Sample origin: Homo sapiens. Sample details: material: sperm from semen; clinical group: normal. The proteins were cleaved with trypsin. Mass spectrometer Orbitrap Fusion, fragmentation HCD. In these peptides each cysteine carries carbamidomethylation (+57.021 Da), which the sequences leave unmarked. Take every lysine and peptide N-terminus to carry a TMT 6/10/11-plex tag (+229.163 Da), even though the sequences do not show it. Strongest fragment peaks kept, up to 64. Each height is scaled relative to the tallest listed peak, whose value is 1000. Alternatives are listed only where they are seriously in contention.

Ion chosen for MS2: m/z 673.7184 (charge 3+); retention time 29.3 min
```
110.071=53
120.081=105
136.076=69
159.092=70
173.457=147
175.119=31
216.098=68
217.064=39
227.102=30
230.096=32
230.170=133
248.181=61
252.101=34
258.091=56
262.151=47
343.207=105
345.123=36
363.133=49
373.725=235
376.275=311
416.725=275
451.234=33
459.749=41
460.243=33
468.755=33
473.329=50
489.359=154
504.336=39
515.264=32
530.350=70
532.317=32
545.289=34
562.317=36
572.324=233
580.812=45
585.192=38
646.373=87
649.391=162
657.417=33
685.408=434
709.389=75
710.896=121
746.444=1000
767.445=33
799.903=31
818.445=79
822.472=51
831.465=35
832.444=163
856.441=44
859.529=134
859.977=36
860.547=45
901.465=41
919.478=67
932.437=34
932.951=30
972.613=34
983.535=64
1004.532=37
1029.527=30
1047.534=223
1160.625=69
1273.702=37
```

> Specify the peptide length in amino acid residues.
It has 13 residues.

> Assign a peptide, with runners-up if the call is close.
1. ENVIM[+15.9949]SQILPCIK [near certain, 99%]

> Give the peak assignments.
m/z 216.098: int. SQ
m/z 230.096: int. PC-28
m/z 230.170: tag ion
m/z 258.091: int. PC
m/z 345.123: int. M[+15.9949]SQ-18
m/z 363.133: int. M[+15.9949]SQ
m/z 373.725: y4^2
m/z 376.275: y1
m/z 489.359: y2
m/z 572.324: b3
m/z 649.391: y3
m/z 657.417: a4
m/z 685.408: b4
m/z 746.444: y4
m/z 832.444: b5
m/z 859.529: y5
m/z 901.465: b6-18
m/z 919.478: b6
m/z 972.613: y6
m/z 983.535: b7-64
m/z 1029.527: b7-18
m/z 1047.534: b7
m/z 1160.625: b8
m/z 1273.702: b9